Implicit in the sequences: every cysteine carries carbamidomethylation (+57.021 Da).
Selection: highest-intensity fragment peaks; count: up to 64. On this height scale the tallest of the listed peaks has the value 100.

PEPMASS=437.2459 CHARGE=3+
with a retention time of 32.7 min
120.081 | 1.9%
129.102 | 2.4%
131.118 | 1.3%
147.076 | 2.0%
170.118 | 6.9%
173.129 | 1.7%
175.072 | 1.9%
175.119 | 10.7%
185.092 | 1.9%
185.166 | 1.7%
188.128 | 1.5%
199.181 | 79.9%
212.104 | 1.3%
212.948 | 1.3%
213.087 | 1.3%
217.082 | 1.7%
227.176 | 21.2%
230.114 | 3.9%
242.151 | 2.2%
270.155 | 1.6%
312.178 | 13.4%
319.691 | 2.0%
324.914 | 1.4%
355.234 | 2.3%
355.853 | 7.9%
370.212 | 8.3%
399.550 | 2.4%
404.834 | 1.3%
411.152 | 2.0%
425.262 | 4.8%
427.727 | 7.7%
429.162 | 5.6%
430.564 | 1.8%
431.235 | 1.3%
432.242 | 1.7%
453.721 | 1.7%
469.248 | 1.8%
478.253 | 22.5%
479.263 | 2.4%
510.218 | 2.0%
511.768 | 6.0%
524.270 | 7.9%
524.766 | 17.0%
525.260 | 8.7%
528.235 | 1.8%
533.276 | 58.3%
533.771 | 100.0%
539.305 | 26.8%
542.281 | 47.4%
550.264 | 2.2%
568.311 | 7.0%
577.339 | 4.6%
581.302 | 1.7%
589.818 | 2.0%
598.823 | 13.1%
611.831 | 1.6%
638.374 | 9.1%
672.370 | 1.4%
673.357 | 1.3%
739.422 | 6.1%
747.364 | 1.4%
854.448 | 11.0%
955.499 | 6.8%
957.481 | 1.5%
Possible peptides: {"LIQTDTVNLHR": "99%"}
Modifications: none | Calculated mass: 1308.7150 Da | Error: +0.7 ppm | Bonds covered: 10 of 10 | Precursor neutral mass: 1308.716 Da
Fragment ions: 175.119 y1; 312.178 y2; 425.262 y3; 539.305 y4; 270.155 y4^2+; 638.374 y5; 319.691 y5^2+; 739.422 y6; 370.212 y6^2+; 854.448 y7; 427.727 y7^2+; 955.499 y8; 478.253 y8^2+; 542.281 y9^2+; 598.823 y10^2+; 399.550 y10^3+; 227.176 b2; 355.234 b3; 568.311 b10^2+; 469.248 y8-18^2+; 533.276 y9-18^2+; 533.771 y9-17^2+; 589.818 y10-18^2+; 199.181 a2; 212.104 int. QT-18; 217.082 int. TD; 230.114 int. QT; 242.151 int. IQ

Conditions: This sample is of Homo sapiens origin. The experiment used HCD for fragmentation.